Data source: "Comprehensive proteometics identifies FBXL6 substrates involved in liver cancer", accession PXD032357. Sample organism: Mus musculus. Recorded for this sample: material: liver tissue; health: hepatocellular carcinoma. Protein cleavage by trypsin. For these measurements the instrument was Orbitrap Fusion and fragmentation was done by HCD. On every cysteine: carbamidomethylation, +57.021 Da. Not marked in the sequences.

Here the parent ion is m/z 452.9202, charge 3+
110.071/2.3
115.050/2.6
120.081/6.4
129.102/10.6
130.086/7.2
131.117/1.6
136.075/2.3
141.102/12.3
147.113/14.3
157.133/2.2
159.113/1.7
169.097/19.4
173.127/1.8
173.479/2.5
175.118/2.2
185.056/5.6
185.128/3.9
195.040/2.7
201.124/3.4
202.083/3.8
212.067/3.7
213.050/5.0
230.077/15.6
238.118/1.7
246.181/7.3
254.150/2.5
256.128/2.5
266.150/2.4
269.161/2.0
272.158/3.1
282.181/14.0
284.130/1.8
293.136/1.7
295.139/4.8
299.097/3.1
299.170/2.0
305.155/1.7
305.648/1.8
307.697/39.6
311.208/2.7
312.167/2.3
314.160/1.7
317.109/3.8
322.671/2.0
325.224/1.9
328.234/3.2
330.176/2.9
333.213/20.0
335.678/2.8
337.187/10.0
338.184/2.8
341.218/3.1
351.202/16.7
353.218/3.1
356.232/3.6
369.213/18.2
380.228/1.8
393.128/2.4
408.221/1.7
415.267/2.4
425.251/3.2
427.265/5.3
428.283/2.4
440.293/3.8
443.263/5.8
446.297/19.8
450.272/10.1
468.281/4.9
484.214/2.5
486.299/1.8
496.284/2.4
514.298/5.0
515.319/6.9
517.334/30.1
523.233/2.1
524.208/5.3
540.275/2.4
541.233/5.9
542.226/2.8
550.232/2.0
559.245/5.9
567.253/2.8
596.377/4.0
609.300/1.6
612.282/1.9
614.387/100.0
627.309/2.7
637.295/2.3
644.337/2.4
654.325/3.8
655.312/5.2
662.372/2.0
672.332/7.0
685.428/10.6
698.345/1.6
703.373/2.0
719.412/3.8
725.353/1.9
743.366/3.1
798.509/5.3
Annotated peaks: 147.113: y1 +K; 246.181: y2 +V; 333.213: y3 +S; 446.297: y4 +L; 517.334: y5 +A; 614.387: y6 +P; 307.697: y6 2+; 685.428: y7 +A; 798.509: y8 +L; 230.077: b2 +DN; 317.109: b3 +S; 559.245: b4 +K[GG]; 672.332: b5 +L; 743.366: b6 +A; 129.102: y1-H2O; 130.086: y1-NH3; 428.283: y4-H2O; 596.377: y6-H2O; 212.067: b2-H2O; 213.050: b2-NH3; 299.097: b3-H2O; 541.233: b4-H2O; 542.226: b4-NH3; 654.325: b5-H2O; 725.353: b6-H2O; 202.083: a2; 644.337: a5; 141.102: internal AP-CO; 157.133: internal LA-CO; 169.097: internal AP; 173.127: internal LS-CO; 185.128: internal LA; 201.124: internal LS; 254.150: internal ALS-H2O; 272.158: internal ALS; 282.181: internal LAP; 312.167: internal SK[GG]-H2O; 328.234: internal K[GG]L-CO; 330.176: internal SK[GG]; 353.218: internal LAPA; 356.232: internal K[GG]L; 369.213: internal PALS; 425.251: internal SK[GG]L-H2O; 427.265: internal K[GG]LA; 443.263: internal SK[GG]L; 468.281: internal PALSV; 514.298: internal SK[GG]LA
Matches:
* DNSK[GG]LAPALSVK, probability 0.99
Modified residues: a diglycine remnant of ubiquitin on K4
Calculated monoisotopic mass: 1355.7409 Da
Share of listed intensity explained: 73%
Bonds covered: 10 of 11
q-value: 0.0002
Source protein: Transaldolase (Taldo1, Q93092)
Location: 266-277
Organism: Mus musculus
Precursor neutral mass: 1355.739 Da